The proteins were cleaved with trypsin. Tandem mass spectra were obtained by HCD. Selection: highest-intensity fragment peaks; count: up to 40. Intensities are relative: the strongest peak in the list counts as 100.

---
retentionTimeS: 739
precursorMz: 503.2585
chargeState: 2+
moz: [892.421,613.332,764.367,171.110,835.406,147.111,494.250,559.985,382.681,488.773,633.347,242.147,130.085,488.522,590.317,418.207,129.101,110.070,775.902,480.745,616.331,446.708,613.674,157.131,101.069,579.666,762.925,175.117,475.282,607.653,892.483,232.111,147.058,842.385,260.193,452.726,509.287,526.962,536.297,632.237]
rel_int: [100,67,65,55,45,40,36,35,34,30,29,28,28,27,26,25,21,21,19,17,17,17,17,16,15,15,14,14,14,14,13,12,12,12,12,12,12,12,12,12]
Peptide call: LGAC[Propionamide]DNTLK, strong, 90%
PTMs: propionamide on C4; Molecular formula: C41H72N12O15S; Calculated monoisotopic mass: 1004.4961 Da; Mass error: +6.3 ppm; Matched intensity: 55%; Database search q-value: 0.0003; Residues the ladder does not order: N6-T7
What each peak is:
129.101  y1-H2O+
130.085  y1-NH3+
147.111  y1+
171.110  b2+
242.147  b3+
260.193  y2+
382.681  y6++
418.207  y7++
446.708  y8++
475.282  y4+
494.250  precursor-H2O++
590.317  y5+
764.367  y6+
835.406  y7+
842.385  b8-NH3+
892.421  y8+